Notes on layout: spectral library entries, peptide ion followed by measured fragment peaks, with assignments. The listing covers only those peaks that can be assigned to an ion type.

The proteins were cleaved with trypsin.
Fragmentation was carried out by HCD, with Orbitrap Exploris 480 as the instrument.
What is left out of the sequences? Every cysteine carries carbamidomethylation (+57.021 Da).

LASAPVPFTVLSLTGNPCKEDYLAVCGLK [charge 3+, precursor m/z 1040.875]
131.082;51 AS-CO internal
147.114;45 y1
157.135;353 a2
159.077;85 AS internal
169.098;74 AP internal
169.135;490 PV-CO internal
185.130;586 b2
197.129;248 PV internal
212.104;71 NP internal
217.135;153 PF-CO internal
238.120;52 SAP-H2O internal
245.130;155 PF internal
254.151;635 b3-H2O
256.131;147 SAP internal
268.167;51 APV internal
272.162;474 b3
315.204;88 a4
317.220;104 y3
325.189;424 b4-H2O
328.167;129 PFT-H2O internal
343.199;129 b4
346.178;189 PFT internal
355.199;54 SAPV internal
422.242;72 b5-H2O
440.253;70 b5
445.247;178 VPFT internal
477.252;358 y4
511.327;52 a6
521.312;94 b6-H2O
539.321;60 b6
558.332;172 PFTVL internal
576.321;166 y5
641.369;50 PVPFTV internal
645.364;69 PFTVLS internal
647.358;214 y6
760.443;101 y7
776.883;80 y13 2+
912.940;82 y16 2+
923.507;198 y8
969.481;49 y17 2+
1012.998;181 y18 2+
1038.532;74 y9
1069.542;180 y19 2+
1119.075;112 y20 2+
1167.578;98 y10
1169.598;216 y21 2+
1243.135;78 y22 2+
1282.653;64 y23-H2O 2+
1291.661;999 y23 2+
1295.677;41 y11
1341.197;56 y24 2+
1341.698;122 y24 2+ M+1
1381.216;59 y25-NH3 2+
1389.726;433 y25 2+
1390.224;831 y25 2+ M+1
1455.709;37 y12
1468.762;64 y27 2+
1552.759;373 y13
1666.803;54 y14
1723.823;171 y15
1824.874;201 y16
1937.961;76 y17
2007.977;41 y18-NH3
2024.990;145 y18
2138.083;74 y19
Estimated probability: 0.99